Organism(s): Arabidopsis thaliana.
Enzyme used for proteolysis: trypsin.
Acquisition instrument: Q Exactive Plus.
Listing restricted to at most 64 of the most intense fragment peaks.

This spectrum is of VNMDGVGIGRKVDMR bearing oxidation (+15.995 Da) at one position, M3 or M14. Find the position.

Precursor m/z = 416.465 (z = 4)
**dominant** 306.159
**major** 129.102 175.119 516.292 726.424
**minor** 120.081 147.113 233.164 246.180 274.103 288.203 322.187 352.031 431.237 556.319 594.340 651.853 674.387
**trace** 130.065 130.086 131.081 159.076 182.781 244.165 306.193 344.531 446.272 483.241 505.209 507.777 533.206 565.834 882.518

site: M3 | peptide: VNM[Oxidation]DGVGIGRKVDMR. M3 fits y2 at 306.159, y7^2+ at 431.237 and y9^2+ at 516.292; the alternative, M14, fails to.

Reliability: 99%
Interpreted peaks:
| m/z | ion |
|---|---|
| 175.119 | y1 |
| 306.159 | y2 |
| 344.531 | y9^3+ |
| 431.237 | y7^2+ |
| 505.209 | a5 |
| 507.777 | y9-17^2+ |
| 516.292 | y9^2+ |
| 533.206 | b5 |
| 565.834 | y10^2+ |
| 594.340 | y11^2+ |
| 651.853 | y12^2+ |